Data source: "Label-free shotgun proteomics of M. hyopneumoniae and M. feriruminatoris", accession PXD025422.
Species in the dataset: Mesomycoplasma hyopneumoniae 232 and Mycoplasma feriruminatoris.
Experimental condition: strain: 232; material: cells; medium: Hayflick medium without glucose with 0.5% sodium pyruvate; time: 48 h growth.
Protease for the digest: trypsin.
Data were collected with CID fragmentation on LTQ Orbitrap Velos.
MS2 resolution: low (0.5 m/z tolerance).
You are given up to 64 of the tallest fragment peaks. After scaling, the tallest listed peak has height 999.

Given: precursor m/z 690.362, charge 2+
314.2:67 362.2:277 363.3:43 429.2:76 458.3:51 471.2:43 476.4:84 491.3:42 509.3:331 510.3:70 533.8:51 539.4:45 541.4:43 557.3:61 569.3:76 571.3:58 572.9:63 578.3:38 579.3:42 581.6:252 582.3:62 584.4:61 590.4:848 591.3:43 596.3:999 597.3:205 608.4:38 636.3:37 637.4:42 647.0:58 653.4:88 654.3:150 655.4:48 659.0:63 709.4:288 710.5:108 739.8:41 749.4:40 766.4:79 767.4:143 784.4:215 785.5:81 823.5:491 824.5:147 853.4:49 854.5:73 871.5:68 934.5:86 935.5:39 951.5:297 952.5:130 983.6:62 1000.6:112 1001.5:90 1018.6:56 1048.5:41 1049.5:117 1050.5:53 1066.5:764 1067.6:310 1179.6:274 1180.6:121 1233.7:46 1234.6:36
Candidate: SLIDQNLSFSQK
Probability correct: 99%
Chemical formula: C60H98N16O21
Explained intensity: 87%
Source protein: DUF1410 domain-containing protein (mhp447, Q600K8)
Protein's organism: Mesomycoplasma hyopneumoniae
Measured neutral mass: 1378.709 Da
Residues the ladder does not order: S10-Q11
Fragment ions:
314.2: b_3
362.2: y_3
363.3: y_3 M+1
429.2: b_4
476.4: y_8 2+
491.3: y_4-H2O
509.3: y_4
510.3: y_4 M+1
533.8: y_9 2+
539.4: b_5-H2O
557.3: b_5
578.3: y_5-H2O
579.3: y_5-NH3
590.4: y_10 2+
596.3: y_5
597.3: y_5 M+1
647.0: y_11 2+
653.4: b_6-H2O
654.3: b_6-NH3
655.4: b_6-NH3 M+1
709.4: y_6
710.5: y_6 M+1
766.4: b_7-H2O
767.4: b_7-NH3
784.4: b_7
785.5: b_7 M+1
823.5: y_7
824.5: y_7 M+1
853.4: b_8-H2O
854.5: b_8-NH3
871.5: b_8
934.5: y_8-NH3
935.5: y_8-NH3 M+1
951.5: y_8
952.5: y_8 M+1
1000.6: b_9-H2O
1018.6: b_9
1048.5: y_9-H2O
1049.5: y_9-NH3
1050.5: y_9-NH3 M+1
1066.5: y_9
1067.6: y_9 M+1
1179.6: y_10
1180.6: y_10 M+1
1233.7: b_11
1234.6: b_11 M+1